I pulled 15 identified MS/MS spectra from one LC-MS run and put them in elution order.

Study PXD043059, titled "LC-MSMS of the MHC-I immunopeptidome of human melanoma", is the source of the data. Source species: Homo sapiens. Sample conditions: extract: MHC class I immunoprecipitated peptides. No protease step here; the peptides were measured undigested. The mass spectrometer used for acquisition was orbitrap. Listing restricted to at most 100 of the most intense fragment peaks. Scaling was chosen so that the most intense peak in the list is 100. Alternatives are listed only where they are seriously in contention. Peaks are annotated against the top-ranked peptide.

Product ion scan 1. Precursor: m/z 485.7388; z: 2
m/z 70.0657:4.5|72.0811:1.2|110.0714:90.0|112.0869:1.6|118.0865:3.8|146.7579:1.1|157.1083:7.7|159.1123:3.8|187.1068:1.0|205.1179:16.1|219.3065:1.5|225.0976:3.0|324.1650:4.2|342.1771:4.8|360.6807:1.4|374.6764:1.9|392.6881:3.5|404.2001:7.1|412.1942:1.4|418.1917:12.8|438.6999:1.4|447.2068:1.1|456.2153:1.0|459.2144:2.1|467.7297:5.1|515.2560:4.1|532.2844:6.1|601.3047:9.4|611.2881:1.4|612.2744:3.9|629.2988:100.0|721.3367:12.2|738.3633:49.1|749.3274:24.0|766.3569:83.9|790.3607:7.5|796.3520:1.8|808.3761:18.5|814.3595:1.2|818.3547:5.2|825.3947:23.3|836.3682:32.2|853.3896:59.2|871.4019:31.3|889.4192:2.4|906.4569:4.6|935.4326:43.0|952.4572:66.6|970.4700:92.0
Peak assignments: 118.0865 is y1 +V, 205.1179 is y2 +S, 342.1771 is y3 +H, 456.2153 is y4 +N, 814.3595 is y8, 515.2560 is b5, 629.2988 is b6 +N, 766.3569 is b7 +H, 853.3896 is b8 +S, 187.1068 is y2-H2O, 796.3520 is y8-H2O, 324.1650 is b3-NH3, 611.2881 is b6-H2O, 612.2744 is b6-NH3, 749.3274 is b7-NH3, 374.6764 is b7-H2O++, 836.3682 is b8-NH3, 418.1917 is b8-H2O++, 601.3047 is a6, 738.3633 is a7, 825.3947 is a8, 970.4700 is parent, 225.0976 is HS internal, 70.0657 is imm(P), 72.0811 is imm(V), 110.0714 is imm(H), 112.0869 is imm(R-NH3)
Match: RPSSSNHSV [99%]
Precursor error: +0.2 ppm

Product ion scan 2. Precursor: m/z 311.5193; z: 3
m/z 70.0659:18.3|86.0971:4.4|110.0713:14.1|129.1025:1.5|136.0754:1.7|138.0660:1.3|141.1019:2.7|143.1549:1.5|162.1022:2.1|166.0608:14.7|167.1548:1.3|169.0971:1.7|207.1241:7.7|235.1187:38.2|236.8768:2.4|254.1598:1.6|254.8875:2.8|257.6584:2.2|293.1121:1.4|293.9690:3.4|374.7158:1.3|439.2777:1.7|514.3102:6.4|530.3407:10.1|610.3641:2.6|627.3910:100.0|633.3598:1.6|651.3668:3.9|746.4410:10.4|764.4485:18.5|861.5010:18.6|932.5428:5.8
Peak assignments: 530.3407 is y5, 627.3910 is y6 +P, 764.4485 is y7 +H, 861.5010 is y8 +P, 169.0971 is b2 +AP, 610.3641 is y6-NH3, 141.1019 is a2, 932.5428 is parent, 207.1241 is PH-CO internal, 235.1187 is PH internal, 439.2777 is PGKR internal, 70.0659 is imm(P), 86.0971 is imm(L/I), 110.0713 is imm(H)
Match: APHPGKRGL [99%]
Precursor error: +0.9 ppm

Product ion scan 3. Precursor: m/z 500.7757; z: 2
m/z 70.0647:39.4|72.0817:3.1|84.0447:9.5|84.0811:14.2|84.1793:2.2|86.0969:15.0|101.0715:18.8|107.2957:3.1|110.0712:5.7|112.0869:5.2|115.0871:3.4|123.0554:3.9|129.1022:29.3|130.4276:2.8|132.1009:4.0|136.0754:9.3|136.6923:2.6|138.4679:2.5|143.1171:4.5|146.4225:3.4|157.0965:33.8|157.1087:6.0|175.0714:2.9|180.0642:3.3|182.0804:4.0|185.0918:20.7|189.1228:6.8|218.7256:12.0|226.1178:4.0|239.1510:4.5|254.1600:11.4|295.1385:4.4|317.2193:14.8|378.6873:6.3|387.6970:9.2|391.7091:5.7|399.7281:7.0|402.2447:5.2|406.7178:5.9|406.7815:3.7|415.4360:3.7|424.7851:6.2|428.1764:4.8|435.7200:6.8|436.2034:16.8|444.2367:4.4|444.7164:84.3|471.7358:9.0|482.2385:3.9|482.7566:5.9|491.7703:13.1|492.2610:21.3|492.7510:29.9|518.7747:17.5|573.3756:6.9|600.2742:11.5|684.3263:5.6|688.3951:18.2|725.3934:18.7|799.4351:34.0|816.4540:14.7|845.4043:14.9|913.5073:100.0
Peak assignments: 132.1009 is y1 +L, 189.1228 is y2 +G, 317.2193 is y3 +K, 573.3756 is y5 +KQ, 688.3951 is y6 +D, 816.4540 is y7 +Q, 913.5073 is y8 +P, 185.0918 is b2 +SP, 428.1764 is b4 +QD, 684.3263 is b6 +KQ, 406.7178 is b7++ +K, 799.4351 is y7-NH3, 399.7281 is y7-H2O++, 295.1385 is b3-H2O, 157.0965 is a2, 491.7703 is parent-H2O++, 492.2610 is parent-NH3++, 226.1178 is PQ internal, 725.3934 is PQDKQK internal, 70.0647 is imm(P), 84.0447 is imm(Q-NH3), 84.0811 is imm(K-NH3), 86.0969 is imm(L/I), 101.0715 is imm(Q)
Match: SPQDKQKGL [99%]
Precursor error: +1.9 ppm

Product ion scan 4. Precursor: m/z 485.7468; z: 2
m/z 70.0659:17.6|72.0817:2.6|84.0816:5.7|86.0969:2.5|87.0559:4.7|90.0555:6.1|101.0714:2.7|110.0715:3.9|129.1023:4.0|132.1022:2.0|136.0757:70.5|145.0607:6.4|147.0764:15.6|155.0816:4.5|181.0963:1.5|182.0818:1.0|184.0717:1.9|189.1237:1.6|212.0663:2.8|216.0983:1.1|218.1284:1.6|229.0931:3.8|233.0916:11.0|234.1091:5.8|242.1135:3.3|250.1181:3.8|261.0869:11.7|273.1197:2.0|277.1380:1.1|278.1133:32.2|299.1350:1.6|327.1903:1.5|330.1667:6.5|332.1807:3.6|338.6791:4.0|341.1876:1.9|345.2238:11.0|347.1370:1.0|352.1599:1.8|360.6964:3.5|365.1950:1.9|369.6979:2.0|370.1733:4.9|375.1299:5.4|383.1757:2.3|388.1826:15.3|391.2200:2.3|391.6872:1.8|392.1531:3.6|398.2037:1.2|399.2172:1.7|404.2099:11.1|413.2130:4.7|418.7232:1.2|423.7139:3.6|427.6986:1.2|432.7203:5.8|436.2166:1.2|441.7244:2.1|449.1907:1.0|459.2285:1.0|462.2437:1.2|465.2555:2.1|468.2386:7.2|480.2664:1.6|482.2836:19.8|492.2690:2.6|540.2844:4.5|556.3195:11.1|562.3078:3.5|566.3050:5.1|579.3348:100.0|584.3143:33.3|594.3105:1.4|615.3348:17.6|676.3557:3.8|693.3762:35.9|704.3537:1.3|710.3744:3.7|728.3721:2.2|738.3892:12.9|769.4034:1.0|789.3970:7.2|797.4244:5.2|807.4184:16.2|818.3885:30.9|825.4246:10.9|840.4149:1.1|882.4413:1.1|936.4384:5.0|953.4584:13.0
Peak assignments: 189.1237 is y2 +AV, 345.2238 is y3 +R, 482.2836 is y4 +H, 579.3348 is y5 +P, 693.3762 is y6 +N, 807.4184 is y7 +N, 404.2099 is y7++, 278.1133 is b2 +YN, 392.1531 is b3 +N, 391.6872 is b6++ +PHR, 465.2555 is y4-NH3, 562.3078 is y5-NH3, 676.3557 is y6-NH3, 338.6791 is y6-NH3++, 261.0869 is b2-NH3, 375.1299 is b3-NH3, 383.1757 is b6-NH3++, 250.1181 is a2, 229.0931 is NN internal, 391.2200 is PHR internal, 70.0659 is imm(P), 72.0817 is imm(V), 87.0559 is imm(N), 110.0715 is imm(H), 136.0757 is imm(Y)
Match: YNNPHRAV [99%]
Precursor error: +1.0 ppm

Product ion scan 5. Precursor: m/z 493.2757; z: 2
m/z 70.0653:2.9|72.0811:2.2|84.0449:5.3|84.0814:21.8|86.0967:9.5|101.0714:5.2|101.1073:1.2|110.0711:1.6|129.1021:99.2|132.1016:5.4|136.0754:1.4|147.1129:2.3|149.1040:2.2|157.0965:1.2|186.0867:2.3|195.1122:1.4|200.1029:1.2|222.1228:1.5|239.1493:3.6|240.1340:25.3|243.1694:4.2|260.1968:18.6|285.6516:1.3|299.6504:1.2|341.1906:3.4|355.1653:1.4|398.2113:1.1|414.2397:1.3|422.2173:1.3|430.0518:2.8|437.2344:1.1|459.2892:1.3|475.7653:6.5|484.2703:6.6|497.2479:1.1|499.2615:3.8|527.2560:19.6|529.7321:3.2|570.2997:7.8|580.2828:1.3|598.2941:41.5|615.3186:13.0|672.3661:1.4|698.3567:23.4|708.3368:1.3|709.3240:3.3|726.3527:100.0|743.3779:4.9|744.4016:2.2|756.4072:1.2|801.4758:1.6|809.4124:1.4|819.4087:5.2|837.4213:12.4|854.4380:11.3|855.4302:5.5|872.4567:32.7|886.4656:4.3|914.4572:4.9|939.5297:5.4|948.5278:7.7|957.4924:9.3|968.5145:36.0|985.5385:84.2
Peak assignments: 132.1016 is y1 +L, 260.1968 is y2 +K, 459.2892 is y4 +AQ, 341.1906 is b3 +SPR, 398.2113 is b4 +G, 527.2560 is b5 +E, 598.2941 is b6 +A, 299.6504 is b6++, 726.3527 is b7 +Q, 854.4380 is b8 +K, 243.1694 is y2-NH3, 580.2828 is b6-H2O, 708.3368 is b7-H2O, 709.3240 is b7-NH3, 355.1653 is b7-NH3++, 837.4213 is b8-NH3, 157.0965 is a2, 499.2615 is a5, 570.2997 is a6, 698.3567 is a7, 484.2703 is parent-H2O++, 985.5385 is parent, 70.0653 is imm(P), 84.0449 is imm(E-H2O), 84.0814 is imm(K-NH3), 86.0967 is imm(L/I), 101.0714 is imm(Q), 101.1073 is imm(K)
Match: SPRGEAQKL [99%]
Precursor error: +1.6 ppm

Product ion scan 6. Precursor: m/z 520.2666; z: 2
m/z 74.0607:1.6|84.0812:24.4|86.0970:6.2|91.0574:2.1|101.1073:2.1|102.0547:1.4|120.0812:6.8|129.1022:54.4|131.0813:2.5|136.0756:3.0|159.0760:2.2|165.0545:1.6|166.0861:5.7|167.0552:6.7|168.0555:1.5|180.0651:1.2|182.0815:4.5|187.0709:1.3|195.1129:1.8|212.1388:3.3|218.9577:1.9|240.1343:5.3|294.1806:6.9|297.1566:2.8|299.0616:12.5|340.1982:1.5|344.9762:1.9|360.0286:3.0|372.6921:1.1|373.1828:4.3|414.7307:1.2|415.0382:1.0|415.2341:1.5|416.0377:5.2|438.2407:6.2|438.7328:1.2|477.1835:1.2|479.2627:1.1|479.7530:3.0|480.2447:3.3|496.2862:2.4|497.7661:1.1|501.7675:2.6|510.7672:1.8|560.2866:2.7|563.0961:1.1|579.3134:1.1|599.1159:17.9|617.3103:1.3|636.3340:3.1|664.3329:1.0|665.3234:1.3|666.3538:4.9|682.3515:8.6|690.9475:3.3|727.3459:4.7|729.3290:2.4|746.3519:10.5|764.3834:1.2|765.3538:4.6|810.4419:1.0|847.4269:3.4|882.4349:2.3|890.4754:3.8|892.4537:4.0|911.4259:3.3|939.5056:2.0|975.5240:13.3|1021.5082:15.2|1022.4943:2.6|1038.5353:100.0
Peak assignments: 166.0861 is y1 +F, 294.1806 is y2 +K, 480.2447 is y4 +GE, 579.3134 is y5 +V, 636.3340 is y6 +G, 911.4259 is y8 +M(ox)Q, 560.2866 is b5, 617.3103 is b6 +G, 746.3519 is b7 +E, 847.4269 is y8-CH4SO, 212.1388 is b2-CH4SO, 340.1982 is b3-CH4SO, 496.2862 is b5-CH4SO, 682.3515 is b7-CH4SO, 729.3290 is b7-NH3, 810.4419 is b8-CH4SO, 101.1073 is a1, 84.0812 is imm(K-NH3), 102.0547 is imm(E), 120.0812 is imm(F)
Match: KM(ox)QGVGEKF [90%]
Precursor error: +1.8 ppm

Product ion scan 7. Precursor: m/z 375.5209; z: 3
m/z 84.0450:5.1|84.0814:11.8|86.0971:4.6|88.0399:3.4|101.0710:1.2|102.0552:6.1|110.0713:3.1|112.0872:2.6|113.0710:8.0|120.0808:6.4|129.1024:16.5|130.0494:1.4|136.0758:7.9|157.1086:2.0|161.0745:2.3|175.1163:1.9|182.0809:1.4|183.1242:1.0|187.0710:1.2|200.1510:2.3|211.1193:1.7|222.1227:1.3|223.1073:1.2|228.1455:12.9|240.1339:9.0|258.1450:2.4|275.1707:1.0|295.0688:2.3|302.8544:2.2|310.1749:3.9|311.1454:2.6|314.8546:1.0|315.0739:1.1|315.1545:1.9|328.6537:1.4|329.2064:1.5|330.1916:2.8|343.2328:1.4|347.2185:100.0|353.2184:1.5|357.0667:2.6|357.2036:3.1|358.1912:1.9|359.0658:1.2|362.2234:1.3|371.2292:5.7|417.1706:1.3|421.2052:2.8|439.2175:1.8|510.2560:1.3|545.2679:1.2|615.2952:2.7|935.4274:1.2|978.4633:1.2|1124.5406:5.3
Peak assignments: 182.0809 is y1 +Y, 310.1749 is y2 +K, 439.2175 is y3 +E, 510.2560 is y4 +A, 258.1450 is b2 +KE, 371.2292 is b3 +I, 615.2952 is b5 +ED, 421.2052 is y3-H2O, 240.1339 is b2-H2O, 353.2184 is b3-H2O, 343.2328 is a3, 1124.5406 is parent, 84.0450 is imm(E-H2O), 84.0814 is imm(K-NH3), 86.0971 is imm(L/I), 88.0399 is imm(D), 102.0552 is imm(E), 136.0758 is imm(Y)
Match: KEIEDAEKY [99%]
Precursor error: +1.0 ppm

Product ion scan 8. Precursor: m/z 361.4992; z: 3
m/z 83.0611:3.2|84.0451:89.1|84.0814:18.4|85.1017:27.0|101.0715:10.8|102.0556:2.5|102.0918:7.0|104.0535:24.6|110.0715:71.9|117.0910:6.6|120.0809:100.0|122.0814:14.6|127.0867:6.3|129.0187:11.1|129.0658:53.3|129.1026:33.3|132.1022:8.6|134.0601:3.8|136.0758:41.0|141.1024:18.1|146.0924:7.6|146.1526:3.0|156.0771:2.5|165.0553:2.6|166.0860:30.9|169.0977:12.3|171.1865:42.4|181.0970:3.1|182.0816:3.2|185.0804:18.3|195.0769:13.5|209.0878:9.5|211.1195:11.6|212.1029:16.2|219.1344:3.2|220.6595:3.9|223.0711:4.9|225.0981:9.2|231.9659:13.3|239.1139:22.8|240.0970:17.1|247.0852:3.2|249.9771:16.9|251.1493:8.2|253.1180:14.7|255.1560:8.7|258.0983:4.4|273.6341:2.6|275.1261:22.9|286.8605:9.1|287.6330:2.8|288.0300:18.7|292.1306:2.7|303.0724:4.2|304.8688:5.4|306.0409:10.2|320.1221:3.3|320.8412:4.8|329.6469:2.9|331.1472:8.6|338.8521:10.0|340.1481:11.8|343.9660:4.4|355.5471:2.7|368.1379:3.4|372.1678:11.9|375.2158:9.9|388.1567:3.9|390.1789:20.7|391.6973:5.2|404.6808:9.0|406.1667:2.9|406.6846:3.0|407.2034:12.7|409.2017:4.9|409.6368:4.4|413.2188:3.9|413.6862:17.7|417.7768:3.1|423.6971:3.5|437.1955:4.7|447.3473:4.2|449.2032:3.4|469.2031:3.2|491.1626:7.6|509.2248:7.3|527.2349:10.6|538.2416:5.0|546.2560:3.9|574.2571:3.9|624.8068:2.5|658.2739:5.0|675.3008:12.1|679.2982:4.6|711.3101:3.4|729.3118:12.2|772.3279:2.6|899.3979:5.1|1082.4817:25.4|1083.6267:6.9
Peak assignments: 166.0860 is y1 +F, 253.1180 is y2 +S, 390.1789 is y3 +H, 527.2349 is y4 +H, 658.2739 is y5 +M, 729.3118 is y6 +A, 413.6862 is y7++ +P, 372.1678 is y3-H2O, 509.2248 is y4-H2O, 404.6808 is y7-H2O++, 469.2031 is y8-NH3++, 239.1139 is b2-H2O, 240.0970 is b2-NH3, 407.2034 is b4-H2O, 538.2416 is b5-H2O, 675.3008 is b6-H2O, 406.6846 is b7-H2O++, 899.3979 is b8-H2O, 101.0715 is a1, 1082.4817 is parent, 406.1667 is MHH internal, 437.1955 is PAMH internal, 574.2571 is PAMHH internal, 84.0451 is imm(Q-NH3), 104.0535 is imm(M), 110.0715 is imm(H), 120.0809 is imm(F)
Match: QQPAMHHSF [99%]
Precursor error: -0.5 ppm

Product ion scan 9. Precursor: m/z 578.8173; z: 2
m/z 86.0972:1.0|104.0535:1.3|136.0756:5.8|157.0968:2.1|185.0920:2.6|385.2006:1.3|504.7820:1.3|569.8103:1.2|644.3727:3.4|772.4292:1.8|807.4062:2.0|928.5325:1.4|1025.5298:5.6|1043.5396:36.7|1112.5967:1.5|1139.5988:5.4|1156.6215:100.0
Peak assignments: 644.3727 is y6, 772.4292 is y7 +Q, 928.5325 is y8 +R, 385.2006 is b3 +MPR, 1025.5298 is b9, 504.7820 is y9-NH3++, 569.8103 is parent-H2O++, 1156.6215 is parent, 86.0972 is imm(L/I), 104.0535 is imm(M)
Match: MPRQPSATRL [90%]
Precursor error: +1.5 ppm

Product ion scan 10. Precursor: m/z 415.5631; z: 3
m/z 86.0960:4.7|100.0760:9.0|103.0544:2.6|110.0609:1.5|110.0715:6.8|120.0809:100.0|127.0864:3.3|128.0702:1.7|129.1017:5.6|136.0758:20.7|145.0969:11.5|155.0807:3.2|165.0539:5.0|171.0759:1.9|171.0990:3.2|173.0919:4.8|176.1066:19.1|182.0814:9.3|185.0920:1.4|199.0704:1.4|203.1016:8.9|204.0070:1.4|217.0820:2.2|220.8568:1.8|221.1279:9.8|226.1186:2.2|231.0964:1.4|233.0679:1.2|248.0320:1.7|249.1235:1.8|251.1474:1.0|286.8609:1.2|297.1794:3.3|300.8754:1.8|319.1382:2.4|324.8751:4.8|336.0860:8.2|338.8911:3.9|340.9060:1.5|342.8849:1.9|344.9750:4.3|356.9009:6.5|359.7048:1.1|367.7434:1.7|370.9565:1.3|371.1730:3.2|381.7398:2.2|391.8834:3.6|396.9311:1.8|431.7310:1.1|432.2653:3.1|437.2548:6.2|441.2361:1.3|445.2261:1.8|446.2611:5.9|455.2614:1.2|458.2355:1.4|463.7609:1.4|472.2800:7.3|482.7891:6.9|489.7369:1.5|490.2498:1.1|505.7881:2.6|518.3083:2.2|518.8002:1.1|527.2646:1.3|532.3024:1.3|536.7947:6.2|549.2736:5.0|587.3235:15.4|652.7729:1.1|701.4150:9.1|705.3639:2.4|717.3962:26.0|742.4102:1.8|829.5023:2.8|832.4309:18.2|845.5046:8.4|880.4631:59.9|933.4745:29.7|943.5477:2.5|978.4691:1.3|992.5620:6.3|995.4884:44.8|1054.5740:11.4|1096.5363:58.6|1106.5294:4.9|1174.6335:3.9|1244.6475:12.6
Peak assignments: 182.0814 is y1 +Y, 319.1382 is y2 +H, 701.4150 is y5 +LRL, 829.5023 is y6 +K, 943.5477 is y7 +N, 472.2800 is y7++, 536.7947 is y8++ +E, 587.3235 is y9++ +T, 391.8834 is y9+++, 173.0919 is b2 +AT, 532.3024 is b9++, 463.7609 is y7-NH3++, 1054.5740 is y8-H2O, 155.0807 is b2-H2O, 455.2614 is b8-NH3++, 145.0969 is a2, 86.0960 is imm(L/I), 110.0715 is imm(H), 136.0758 is imm(Y)
Match: ATENKLRLHY [99%]
Precursor error: +0.1 ppm

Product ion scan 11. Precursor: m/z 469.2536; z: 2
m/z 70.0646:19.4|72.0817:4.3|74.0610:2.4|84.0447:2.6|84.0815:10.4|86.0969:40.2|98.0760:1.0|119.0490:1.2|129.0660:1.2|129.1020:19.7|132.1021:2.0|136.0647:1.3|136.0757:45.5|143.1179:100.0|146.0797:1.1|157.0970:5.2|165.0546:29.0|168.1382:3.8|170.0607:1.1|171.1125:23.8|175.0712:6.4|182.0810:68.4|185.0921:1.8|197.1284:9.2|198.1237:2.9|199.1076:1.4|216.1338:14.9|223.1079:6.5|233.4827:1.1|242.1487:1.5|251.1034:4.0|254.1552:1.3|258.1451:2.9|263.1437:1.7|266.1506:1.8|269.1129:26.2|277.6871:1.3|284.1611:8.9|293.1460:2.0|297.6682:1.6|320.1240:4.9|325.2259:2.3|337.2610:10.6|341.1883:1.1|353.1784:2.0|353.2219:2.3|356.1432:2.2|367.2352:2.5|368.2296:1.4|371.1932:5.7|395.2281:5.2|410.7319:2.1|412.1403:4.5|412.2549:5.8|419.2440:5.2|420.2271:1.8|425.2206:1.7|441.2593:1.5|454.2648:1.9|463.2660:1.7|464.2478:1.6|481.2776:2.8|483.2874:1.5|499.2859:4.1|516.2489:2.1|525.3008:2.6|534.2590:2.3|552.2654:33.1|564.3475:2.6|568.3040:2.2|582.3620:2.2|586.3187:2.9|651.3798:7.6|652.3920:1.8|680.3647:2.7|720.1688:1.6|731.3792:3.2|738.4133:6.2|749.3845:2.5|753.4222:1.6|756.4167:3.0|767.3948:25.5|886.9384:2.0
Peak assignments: 182.0810 is y1 +Y, 269.1129 is y2 +S, 356.1432 is y3 +S, 552.2654 is y5 +PV, 680.3647 is y6 +K, 767.3948 is y7 +S, 171.1125 is b2 +GL, 258.1451 is b3 +S, 483.2874 is b5 +KP, 242.1487 is b5++, 582.3620 is b6 +V, 756.4167 is b8 +SS, 251.1034 is y2-H2O, 534.2590 is y5-H2O, 749.3845 is y7-H2O, 368.2296 is b4-H2O, 564.3475 is b6-H2O, 651.3798 is b7-H2O, 738.4133 is b8-H2O, 143.1179 is a2, 175.0712 is SS internal, 197.1284 is PV internal, 198.1237 is SK-H2O internal, 216.1338 is SK internal, 266.1506 is PVS-H2O internal, 284.1611 is PVS internal, 325.2259 is KPV internal, 371.1932 is PVSS internal, 412.2549 is SKPV internal, 70.0646 is imm(P), 72.0817 is imm(V), 84.0815 is imm(K-NH3), 86.0969 is imm(L/I), 136.0757 is imm(Y)
Match: GLSKPVSSY [99%]
Precursor error: +1.1 ppm

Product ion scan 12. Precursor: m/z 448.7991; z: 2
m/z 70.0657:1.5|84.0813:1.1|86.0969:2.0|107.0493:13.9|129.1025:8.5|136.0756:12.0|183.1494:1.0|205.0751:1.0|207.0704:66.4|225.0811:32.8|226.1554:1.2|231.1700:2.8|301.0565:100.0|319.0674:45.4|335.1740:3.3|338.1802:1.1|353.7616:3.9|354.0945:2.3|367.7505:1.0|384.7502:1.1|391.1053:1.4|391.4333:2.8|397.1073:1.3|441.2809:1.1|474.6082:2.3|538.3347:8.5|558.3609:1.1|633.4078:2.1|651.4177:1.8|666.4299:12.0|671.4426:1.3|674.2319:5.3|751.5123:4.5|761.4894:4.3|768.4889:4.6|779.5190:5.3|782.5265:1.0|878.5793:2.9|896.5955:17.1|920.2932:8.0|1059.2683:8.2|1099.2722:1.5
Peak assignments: 231.1700 is y2 +IV, 558.3609 is y6, 671.4426 is y7 +L, 768.4889 is y8 +P, 384.7502 is y8++, 226.1554 is b2 +KP, 538.3347 is b6, 666.4299 is b7 +K, 779.5190 is b8 +I, 896.5955 is parent, 70.0657 is imm(P), 84.0813 is imm(K-NH3), 86.0969 is imm(L/I)
Match: KPLAGAKIV [90%]
Precursor error: -2.1 ppm

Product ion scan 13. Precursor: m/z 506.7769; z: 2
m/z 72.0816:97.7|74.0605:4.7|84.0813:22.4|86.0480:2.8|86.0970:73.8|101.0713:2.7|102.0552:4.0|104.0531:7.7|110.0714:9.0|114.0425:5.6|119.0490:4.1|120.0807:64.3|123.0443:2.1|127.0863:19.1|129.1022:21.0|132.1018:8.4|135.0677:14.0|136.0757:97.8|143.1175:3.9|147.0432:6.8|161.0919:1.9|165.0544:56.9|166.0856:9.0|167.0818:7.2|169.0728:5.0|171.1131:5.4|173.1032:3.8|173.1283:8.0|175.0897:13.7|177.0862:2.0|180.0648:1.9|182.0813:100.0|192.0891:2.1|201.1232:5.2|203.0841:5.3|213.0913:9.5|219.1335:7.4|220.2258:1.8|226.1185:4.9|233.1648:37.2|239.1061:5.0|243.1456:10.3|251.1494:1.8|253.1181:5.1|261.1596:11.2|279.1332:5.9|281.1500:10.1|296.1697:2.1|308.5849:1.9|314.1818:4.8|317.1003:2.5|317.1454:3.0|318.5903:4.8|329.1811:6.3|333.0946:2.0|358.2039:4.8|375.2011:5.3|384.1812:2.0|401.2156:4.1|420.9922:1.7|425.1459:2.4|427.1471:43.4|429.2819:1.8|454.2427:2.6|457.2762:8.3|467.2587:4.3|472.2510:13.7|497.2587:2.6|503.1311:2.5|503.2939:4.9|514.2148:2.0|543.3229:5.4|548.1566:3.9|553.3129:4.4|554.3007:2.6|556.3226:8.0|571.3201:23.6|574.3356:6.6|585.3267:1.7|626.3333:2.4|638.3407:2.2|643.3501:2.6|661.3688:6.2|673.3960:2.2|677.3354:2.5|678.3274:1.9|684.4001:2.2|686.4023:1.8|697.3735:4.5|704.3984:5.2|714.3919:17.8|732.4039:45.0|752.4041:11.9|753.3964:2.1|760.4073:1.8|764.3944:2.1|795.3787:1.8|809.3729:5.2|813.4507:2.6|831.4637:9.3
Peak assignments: 182.0813 is y1 +Y, 281.1500 is y2 +V, 638.3407 is y6, 752.4041 is y7 +N, 261.1596 is b2 +FL, 375.2011 is b3 +N, 503.2939 is b4 +K, 574.3356 is b5 +A, 661.3688 is b6 +S, 732.4039 is b7 +A, 831.4637 is b8 +V, 243.1456 is b2-H2O, 556.3226 is b5-H2O, 643.3501 is b6-H2O, 714.3919 is b7-H2O, 813.4507 is b8-H2O, 233.1648 is a2, 143.1175 is AV-CO internal, 171.1131 is AV internal, 314.1818 is NKA internal, 329.1811 is ASAV internal, 401.2156 is NKAS internal, 72.0816 is imm(V), 84.0813 is imm(K-NH3), 86.0970 is imm(L/I), 120.0807 is imm(F), 136.0757 is imm(Y)
Match: FLNKASAVY [99%]
Precursor error: +0.3 ppm

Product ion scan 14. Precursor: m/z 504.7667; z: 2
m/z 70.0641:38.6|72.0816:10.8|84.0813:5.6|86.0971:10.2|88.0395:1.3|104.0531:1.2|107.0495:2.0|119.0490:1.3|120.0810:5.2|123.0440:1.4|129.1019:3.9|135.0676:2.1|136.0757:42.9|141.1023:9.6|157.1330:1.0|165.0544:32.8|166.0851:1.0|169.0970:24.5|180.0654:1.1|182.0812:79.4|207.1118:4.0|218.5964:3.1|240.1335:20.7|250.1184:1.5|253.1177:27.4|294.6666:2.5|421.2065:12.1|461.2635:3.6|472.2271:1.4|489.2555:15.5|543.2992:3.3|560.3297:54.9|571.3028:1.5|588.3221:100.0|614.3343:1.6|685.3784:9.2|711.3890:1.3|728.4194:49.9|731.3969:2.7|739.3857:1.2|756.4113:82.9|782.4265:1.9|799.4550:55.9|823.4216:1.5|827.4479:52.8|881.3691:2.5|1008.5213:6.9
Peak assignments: 182.0812 is y1 +Y, 253.1177 is y2 +A, 421.2065 is y4 +PA, 489.2555 is b4, 588.3221 is b5 +V, 294.6666 is b5++, 685.3784 is b6 +P, 756.4113 is b7 +A, 827.4479 is b8 +A, 472.2271 is b4-NH3, 571.3028 is b5-NH3, 739.3857 is b7-NH3, 461.2635 is a4, 560.3297 is a5, 728.4194 is a7, 799.4550 is a8, 1008.5213 is parent, 141.1023 is PA-CO internal, 169.0970 is PA internal, 240.1335 is PAA internal, 70.0641 is imm(P), 72.0816 is imm(V), 120.0810 is imm(F), 136.0757 is imm(Y)
Match: RQGFVPAAY [99%]
Precursor error: -0.0 ppm

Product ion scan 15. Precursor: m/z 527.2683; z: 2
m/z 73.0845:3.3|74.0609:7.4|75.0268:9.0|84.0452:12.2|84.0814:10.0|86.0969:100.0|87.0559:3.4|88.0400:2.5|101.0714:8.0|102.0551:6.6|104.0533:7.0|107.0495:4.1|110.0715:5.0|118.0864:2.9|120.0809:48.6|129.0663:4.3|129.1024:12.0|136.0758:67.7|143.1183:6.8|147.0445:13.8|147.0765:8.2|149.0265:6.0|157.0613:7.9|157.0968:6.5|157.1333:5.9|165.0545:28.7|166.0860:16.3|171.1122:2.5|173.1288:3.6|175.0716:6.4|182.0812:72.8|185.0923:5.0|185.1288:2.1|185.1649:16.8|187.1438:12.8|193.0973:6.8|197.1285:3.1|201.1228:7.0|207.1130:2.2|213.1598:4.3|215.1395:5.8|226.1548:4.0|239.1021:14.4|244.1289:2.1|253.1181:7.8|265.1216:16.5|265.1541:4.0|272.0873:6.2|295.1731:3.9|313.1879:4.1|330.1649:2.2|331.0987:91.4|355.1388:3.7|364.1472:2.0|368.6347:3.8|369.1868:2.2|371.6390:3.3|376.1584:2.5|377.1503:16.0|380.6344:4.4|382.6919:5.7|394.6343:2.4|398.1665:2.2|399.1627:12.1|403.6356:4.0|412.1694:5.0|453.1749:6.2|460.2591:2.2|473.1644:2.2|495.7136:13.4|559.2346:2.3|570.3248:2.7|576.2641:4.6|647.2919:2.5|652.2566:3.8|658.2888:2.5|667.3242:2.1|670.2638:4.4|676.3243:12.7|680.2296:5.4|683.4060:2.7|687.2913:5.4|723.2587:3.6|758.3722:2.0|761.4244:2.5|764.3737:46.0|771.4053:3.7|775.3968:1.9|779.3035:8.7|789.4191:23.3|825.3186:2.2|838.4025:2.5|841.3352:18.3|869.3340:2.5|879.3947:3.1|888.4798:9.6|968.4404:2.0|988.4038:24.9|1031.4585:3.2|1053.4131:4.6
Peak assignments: 265.1216 is y2 +VM(ox), 185.0923 is b2 +SP, 313.1879 is b3 +K, 460.2591 is b4 +F, 676.3243 is b6 +SE, 789.4191 is b7 +L, 888.4798 is b8 +V, 201.1228 is y2-CH4SO, 576.2641 is y5-H2O, 295.1731 is b3-H2O, 771.4053 is b7-H2O, 157.0968 is a2, 761.4244 is a7, 330.1649 is SEL internal, 84.0452 is imm(E-H2O), 84.0814 is imm(K-NH3), 86.0969 is imm(L/I), 102.0551 is imm(E), 104.0533 is imm(M), 120.0809 is imm(F)
Match: SPKFSELVM(ox) [99%]
Precursor error: +0.8 ppm